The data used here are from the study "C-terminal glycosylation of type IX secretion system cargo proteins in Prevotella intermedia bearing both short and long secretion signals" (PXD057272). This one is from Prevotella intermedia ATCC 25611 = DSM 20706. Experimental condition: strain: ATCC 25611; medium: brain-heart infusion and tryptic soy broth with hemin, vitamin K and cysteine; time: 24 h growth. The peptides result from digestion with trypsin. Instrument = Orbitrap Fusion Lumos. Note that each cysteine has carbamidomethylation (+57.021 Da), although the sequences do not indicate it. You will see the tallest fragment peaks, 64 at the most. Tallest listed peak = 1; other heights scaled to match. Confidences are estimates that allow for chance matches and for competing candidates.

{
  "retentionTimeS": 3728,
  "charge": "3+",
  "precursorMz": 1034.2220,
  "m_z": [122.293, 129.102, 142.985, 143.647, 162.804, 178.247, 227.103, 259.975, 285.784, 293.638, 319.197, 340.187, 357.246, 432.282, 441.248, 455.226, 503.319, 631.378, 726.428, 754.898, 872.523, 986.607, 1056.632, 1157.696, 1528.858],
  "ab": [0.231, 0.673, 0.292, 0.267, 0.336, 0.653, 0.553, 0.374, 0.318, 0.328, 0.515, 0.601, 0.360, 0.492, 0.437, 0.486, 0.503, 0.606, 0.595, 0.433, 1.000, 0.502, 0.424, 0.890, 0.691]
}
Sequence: DATKTM[Oxidation]LKDNPELVEEITALIQQAITAK
Estimated confidence: 90%
Elemental formula: C134H230N34O47S
Error: +2.2 ppm
Share of listed intensity explained: 63%
Bonds covered: 8 of 27
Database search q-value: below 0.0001
Protein match: Protein RecA (recA, A0A2G9IEI4)
Residues: 310-337
Species: Prevotella intermedia
Neutral mass: 3099.644 Da
Order not fixed by the main ion series: D1-V14, E15-I17, A19-L20, I21-Q22, T26-K28
Annotation: y3 at 319.197 | y4 at 432.282 | y5 at 503.319 | y6 at 631.378 | y8 at 872.523 | y10 at 1056.632 | y11 at 1157.696 | y14 at 1528.858 | y1-H2O at 129.102 | internal PE at 227.103 | internal PEL at 340.187 | internal IQQA at 441.248 | internal KDNP at 455.226